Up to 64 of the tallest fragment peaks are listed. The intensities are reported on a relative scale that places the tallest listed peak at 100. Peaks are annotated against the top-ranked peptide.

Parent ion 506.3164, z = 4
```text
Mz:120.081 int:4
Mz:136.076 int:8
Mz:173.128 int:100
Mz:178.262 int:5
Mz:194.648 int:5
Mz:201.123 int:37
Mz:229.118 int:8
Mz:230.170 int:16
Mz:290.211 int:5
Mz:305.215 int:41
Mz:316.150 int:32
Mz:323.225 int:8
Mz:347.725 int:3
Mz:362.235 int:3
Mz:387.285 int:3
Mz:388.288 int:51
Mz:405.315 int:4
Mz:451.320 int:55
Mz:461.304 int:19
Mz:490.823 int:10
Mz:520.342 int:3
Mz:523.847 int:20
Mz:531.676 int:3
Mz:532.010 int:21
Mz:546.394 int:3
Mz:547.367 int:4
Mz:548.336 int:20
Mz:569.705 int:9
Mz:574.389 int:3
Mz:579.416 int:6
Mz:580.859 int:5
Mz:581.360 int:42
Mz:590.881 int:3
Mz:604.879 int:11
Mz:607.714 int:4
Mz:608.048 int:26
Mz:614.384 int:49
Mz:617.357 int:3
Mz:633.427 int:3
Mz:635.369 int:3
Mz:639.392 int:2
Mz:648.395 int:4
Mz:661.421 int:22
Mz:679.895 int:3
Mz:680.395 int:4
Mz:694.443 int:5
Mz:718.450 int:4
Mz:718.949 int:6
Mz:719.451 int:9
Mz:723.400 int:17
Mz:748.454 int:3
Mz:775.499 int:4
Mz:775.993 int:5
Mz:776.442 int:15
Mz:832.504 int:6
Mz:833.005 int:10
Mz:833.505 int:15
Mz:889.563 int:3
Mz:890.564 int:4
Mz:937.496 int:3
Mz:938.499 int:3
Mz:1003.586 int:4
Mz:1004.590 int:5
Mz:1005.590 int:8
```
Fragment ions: y1+ 451.320, y2+ 614.384, y3++ 523.847, y4++ 581.360, y5+++ 532.010, y6+++ 569.705, y7+++ 608.048, b2+ 201.123, b3+ 316.150, a2+ 173.128, internal-ID 229.118, internal-K(tmtpro)D-CO 520.342, internal-LK(tmtpro) 546.394, internal-K(tmtpro)D 548.336, internal-DLK(tmtpro) 661.421, internal-DLK(tmtpro)D 776.442, immonium Y 136.076, intact tag 305.215
Proposed sequence: SIDLK(tmtpro)DK(tmtpro)YK(tmtpro), 0.99
Mods: a TMTpro tag on K5, a TMTpro tag on K7 and a TMTpro tag on K9 | Calculated monoisotopic mass: 2021.2343 Da | Error: +1.1 ppm | Bonds covered: 7 of 8 | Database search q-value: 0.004 | Organism: Mus musculus | Residues whose order the peaks leave open: S1-I2

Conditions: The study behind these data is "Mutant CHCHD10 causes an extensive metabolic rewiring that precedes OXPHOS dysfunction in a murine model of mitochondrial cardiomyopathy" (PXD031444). Taxon: Mus musculus. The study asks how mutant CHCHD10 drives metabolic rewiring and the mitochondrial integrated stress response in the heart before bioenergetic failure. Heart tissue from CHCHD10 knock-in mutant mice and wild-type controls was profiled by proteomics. Conditions of this sample: material: heart. Digest: trypsin. Run on Orbitrap Fusion Lumos, fragmented with HCD.